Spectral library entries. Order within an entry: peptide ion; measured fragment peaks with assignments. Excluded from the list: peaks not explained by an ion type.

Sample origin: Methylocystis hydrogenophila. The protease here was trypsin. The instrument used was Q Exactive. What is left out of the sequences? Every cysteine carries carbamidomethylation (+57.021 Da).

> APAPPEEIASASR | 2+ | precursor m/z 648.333
(141.102,12) "a(2)"
(157.133,2) "int(IA-CO)"
(169.097,18) "b(2)"
(175.119,3) "y(1)"
(185.129,1) "int(IA)"
(222.124,5) "b(3)-H2O"
(227.102,1) "int(PE)"
(240.134,6) "b(3)"
(324.154,1) "int(PPE)"
(337.186,3) "b(4)"
(453.198,1) "int(PPEE)"
(480.243,9) "y(9)(2+)"
(491.256,2) "y(5)"
(528.770,100) "y(10)(2+)"
(564.289,2) "y(11)(2+)"
(604.343,2) "y(6)"
(612.815,2) "y(12)(2+)"
(733.385,3) "y(7)"
(862.425,6) "y(8)"
(959.478,20) "y(9)"
(1016.501,3) "b(11)-H2O"
(1056.531,15) "y(10)"
(1110.537,1) "y(11)-NH3"
(1127.567,10) "y(11)"
Certainty: 99%

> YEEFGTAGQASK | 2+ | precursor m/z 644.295
(102.055,6) "E immonium"
(120.081,8) "F immonium"
(129.102,5) "y(1)-H2O"
(130.086,2) "y(1)-NH3"
(136.076,100) "Y immonium"
(147.113,7) "y(1)"
(234.145,11) "y(2)"
(249.123,7) "int(EF-CO)"
(257.124,4) "int(AGQ)"
(265.118,96) "a(2)"
(275.103,1) "b(2)-H2O"
(277.118,2) "int(EF)"
(293.113,85) "b(2)"
(305.182,11) "y(3)"
(328.162,1) "int(AGQA)"
(388.150,3) "int(EEF-H2O)"
(394.161,3) "a(3)"
(404.144,3) "b(3)-H2O"
(406.162,1) "int(EEF)"
(416.213,1) "y(4)-NH3"
(422.156,26) "b(3)"
(424.717,2) "y(9)-H2O(2+)"
(433.241,3) "y(4)"
(490.262,23) "y(5)"
(561.300,20) "y(6)"
(662.348,14) "y(7)"
(701.355,5) "y(8)-H2O"
(702.337,1) "y(8)-NH3"
(719.368,57) "y(8)"
(848.419,4) "y(9)-H2O"
(849.412,3) "y(9)-NH3"
(866.435,46) "y(9)"
(977.468,16) "y(10)-H2O"
(995.479,50) "y(10)"
(1106.514,4) "y(11)-H2O"
(1124.522,9) "y(11)"
Certainty: 99%

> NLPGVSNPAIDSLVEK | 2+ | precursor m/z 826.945
(127.087,2) "int(PG-CO)"
(129.103,5) "y(1)-H2O"
(130.086,3) "y(1)-NH3"
(147.113,6) "y(1)"
(155.081,16) "int(PG)"
(200.139,42) "a(2)"
(228.134,10) "b(2)"
(254.150,14) "int(PGV)"
(258.145,4) "y(2)-H2O"
(276.155,7) "y(2)"
(282.182,1) "int(PAI)"
(325.187,4) "b(3)"
(341.182,8) "int(PGVS)"
(375.224,4) "y(3)"
(382.209,1) "b(4)"
(397.209,3) "int(PAID)"
(453.283,2) "a(5)"
(455.225,12) "int(PGVSN)"
(481.278,2) "b(5)"
(486.274,4) "y(9)(2+)"
(488.307,2) "y(4)"
(575.340,9) "y(5)"
(597.328,2) "int(PAIDSL)"
(690.368,9) "y(6)"
(704.378,5) "y(14)-H2O(2+)"
(713.383,100) "y(14)(2+)"
(769.923,2) "y(15)(2+)"
(803.453,5) "y(7)"
(874.488,4) "y(8)"
(953.522,1) "y(9)-H2O"
(971.541,48) "y(9)"
(1154.598,1) "y(11)-H2O"
(1172.616,25) "y(11)"
(1271.683,4) "y(12)"
(1328.709,8) "y(13)"
(1407.757,1) "y(14)-H2O"
(1425.759,28) "y(14)"
Certainty: 99%

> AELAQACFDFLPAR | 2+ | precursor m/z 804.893
(120.081,26) "F immonium"
(141.102,4) "int(PA-CO)"
(157.133,7) "int(LA-CO)"
(169.097,8) "int(PA)"
(173.092,19) "a(2)"
(175.119,19) "y(1)"
(185.128,16) "int(LA)"
(200.103,20) "int(AQ)"
(201.087,71) "b(2)"
(246.156,3) "y(2)"
(271.138,3) "int(AQA)"
(296.161,3) "b(3)-H2O"
(313.186,18) "int(LAQ)"
(314.171,60) "b(3)"
(326.183,4) "y(3)-NH3"
(343.209,83) "y(3)"
(357.215,4) "a(4)"
(367.196,3) "b(4)-H2O"
(384.224,3) "int(LAQA)"
(385.207,23) "b(4)"
(456.296,17) "y(4)"
(495.255,3) "b(5)-H2O"
(496.238,4) "b(5)-NH3"
(513.262,9) "b(5)"
(566.296,2) "b(6)-H2O"
(584.298,9) "b(6)"
(603.363,29) "y(5)"
(603.785,15) "y(10)-H2O(2+)"
(718.387,18) "y(6)"
(847.460,3) "y(7)-H2O"
(865.459,39) "y(7)"
(1025.486,71) "y(8)"
(1096.525,100) "y(9)"
(1207.554,16) "y(10)-NH3"
(1224.579,54) "y(10)"
(1295.624,33) "y(11)"
(1408.694,4) "y(12)"
Certainty: 99%

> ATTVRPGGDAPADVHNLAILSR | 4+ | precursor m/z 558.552
(155.082,11) "b(2)-H2O"
(173.092,24) "b(2)"
(175.120,18) "y(1)"
(284.124,28) "int(DAP)"
(357.225,8) "y(3)-H2O"
(375.235,15) "y(3)"
(383.194,7) "int(PADV)"
(435.914,15) "y(12)(3+)"
(462.275,61) "y(8)(2+)"
(464.262,8) "int(VHNL)"
(488.322,21) "y(4)"
(511.809,52) "y(9)(2+)"
(569.322,19) "y(10)(2+)"
(604.842,8) "y(11)(2+)"
(605.341,9) "y(11)(2+) 13C"
(653.363,61) "y(12)(2+)"
(672.443,42) "y(6)"
(687.041,100) "y(20)(3+)"
(688.884,11) "y(13)(2+)"
(689.386,13) "y(13)(2+) 13C"
(720.725,21) "y(21)(3+)"
(786.485,92) "y(7)"
(855.429,20) "b(9)"
(923.545,28) "y(8)"
(926.463,8) "b(10)"
Certainty: 99%